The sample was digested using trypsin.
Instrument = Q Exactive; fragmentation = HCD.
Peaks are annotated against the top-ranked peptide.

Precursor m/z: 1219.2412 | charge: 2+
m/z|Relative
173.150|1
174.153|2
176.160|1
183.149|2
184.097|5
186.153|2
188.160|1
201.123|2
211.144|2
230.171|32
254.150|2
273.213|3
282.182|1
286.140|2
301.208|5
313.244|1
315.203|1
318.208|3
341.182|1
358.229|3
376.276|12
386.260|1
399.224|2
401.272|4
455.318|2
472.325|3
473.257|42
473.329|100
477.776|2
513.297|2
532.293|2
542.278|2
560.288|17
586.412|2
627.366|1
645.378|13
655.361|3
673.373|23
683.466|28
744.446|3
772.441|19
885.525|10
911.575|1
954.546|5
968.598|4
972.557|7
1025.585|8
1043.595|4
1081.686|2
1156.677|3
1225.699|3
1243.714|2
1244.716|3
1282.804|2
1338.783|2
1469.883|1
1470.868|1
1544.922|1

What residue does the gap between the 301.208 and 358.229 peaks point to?
Difference 57.021, in line with glycine (G) (residue mass 57.021).

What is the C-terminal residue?
Lysine, written K.

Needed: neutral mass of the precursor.
2436.468 Da, where the mass equals 2 times (m/z − 1.00728).

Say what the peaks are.
- 376.276: y1+ +K[+229.1629]
- 473.329: y2+ +P
- 586.412: y3+ +L
- 683.466: y4+ +P
- 911.575: y5+ +K[+100.0160]
- 968.598: y6+ +G
- 1081.686: y7+ +L
- 301.208: b1+ +[+229.1629]-A
- 358.229: b2+ +G
- 473.257: b3+ +D
- 560.288: b4+ +S
- 673.373: b5+ +I
- 772.441: b6+ +V
- 885.525: b7+ +L
- 972.557: b8+ +S
- 1043.595: b9+ +A
- 1156.677: b10+ +I
- 1243.714: b11+ +S
- 1469.883: b13+ +IL
- 455.318: y2-H2O+
- 542.278: b4-H2O+
- 655.361: b5-H2O+
- 954.546: b8-H2O+
- 1025.585: b9-H2O+
- 1225.699: b11-H2O+
- 1338.783: b12-H2O+
- 273.213: a1+
- 532.293: a4+
- 645.378: a5+
- 744.446: a6+
- 183.149: internal-PL-CO
- 201.123: internal-SI
- 211.144: internal-PL
- 286.140: internal-GK[+100.0160]
- 399.224: internal-LGK[+100.0160]
- 230.171: whole tag
- 1244.716: b11+ 13C

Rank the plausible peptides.
[+229.1629]-AGDSIVLSAISILGK[+100.0160]PLPK[+229.1629]
Probability correct: 90%

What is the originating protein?
Titin (Ttn, A2ASS6), residues 22181 to 22199.

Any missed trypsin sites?
It has none.

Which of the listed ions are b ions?
b1, b2, b3, b4, b5, b6, b7, b8, b9, b10, b11 and b13.

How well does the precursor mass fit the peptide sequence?
The error is +2.8 ppm relative to the theoretical m/z of 1219.2377.